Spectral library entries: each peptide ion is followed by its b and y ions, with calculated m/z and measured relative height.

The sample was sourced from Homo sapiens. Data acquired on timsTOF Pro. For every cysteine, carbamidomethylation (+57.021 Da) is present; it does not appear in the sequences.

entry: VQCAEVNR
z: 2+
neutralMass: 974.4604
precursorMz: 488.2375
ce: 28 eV
ms2:
  517.273: 51  # y4
  588.245: 48  # b5
  588.310: 100  # y5
  748.341: 92  # y6
  801.356: 60  # b7
  876.399: 46  # y7

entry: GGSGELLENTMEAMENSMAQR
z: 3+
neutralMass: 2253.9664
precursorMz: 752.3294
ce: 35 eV
ms2:
  303.178: 54  # y2
  374.215: 63  # y3
  501.230: 100  # b6
  505.255: 50  # y4
  519.229: 42  # y9++
  583.750: 41  # y10++
  592.287: 64  # y5
  614.314: 31  # b7
  706.330: 14  # y6
  743.357: 30  # b8
  835.373: 96  # y7
  958.448: 74  # b10
  966.413: 47  # y8
  1037.450: 33  # y9
  1089.488: 99  # b11
  1166.493: 48  # y10
  1218.531: 41  # b12
  1297.533: 36  # y11
  1398.581: 40  # y12

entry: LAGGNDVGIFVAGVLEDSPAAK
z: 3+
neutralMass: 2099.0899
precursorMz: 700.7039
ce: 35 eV
ms2:
  386.240: 61  # y4
  415.716: 52  # y8++
  473.272: 35  # y5
  528.241: 33  # b6
  588.299: 49  # y6
  684.331: 65  # b8
  717.341: 30  # y7
  797.415: 81  # b9
  830.425: 45  # y8
  929.494: 37  # y9
  944.484: 46  # b10
  986.515: 100  # y10
  1043.552: 15  # b11
  1057.552: 39  # y11
  1171.611: 6  # b13
  1303.689: 24  # y13

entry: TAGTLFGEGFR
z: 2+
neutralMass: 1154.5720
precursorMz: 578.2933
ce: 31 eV
ms2:
  379.209: 30  # y3
  565.273: 85  # y5
  712.341: 100  # y6
  825.425: 44  # y7
  926.473: 39  # y8
  983.495: 39  # y9
  1054.532: 37  # y10

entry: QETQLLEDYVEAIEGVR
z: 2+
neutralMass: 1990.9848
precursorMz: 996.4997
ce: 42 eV
ms2:
  331.209: 67  # y3
  359.156: 63  # b3
  460.251: 74  # y4
  487.215: 48  # b4
  600.299: 66  # b5
  644.373: 54  # y6
  713.383: 42  # b6
  773.415: 80  # y7
  842.425: 47  # b7
  872.484: 38  # y8
  957.452: 100  # b8
  1035.547: 54  # y9
  1150.574: 38  # y10
  1279.616: 98  # y11
  1633.843: 67  # y14

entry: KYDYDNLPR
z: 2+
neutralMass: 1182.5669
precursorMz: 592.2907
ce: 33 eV
ms2:
  499.299: 76  # y4
  570.256: 82  # b4
  614.326: 100  # y5
  685.283: 55  # b5
  777.389: 45  # y6
  892.416: 94  # y7
  1055.479: 38  # y8

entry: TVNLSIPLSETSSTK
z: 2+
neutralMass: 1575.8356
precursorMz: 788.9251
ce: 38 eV
ms2:
  315.166: 100  # b3
  428.250: 85  # b4
  628.366: 56  # b6
  739.347: 39  # y7
  852.431: 37  # y8
  949.484: 72  # y9
  1062.568: 98  # y10
  1149.600: 96  # y11
  1262.684: 17  # y12
  1376.727: 41  # y13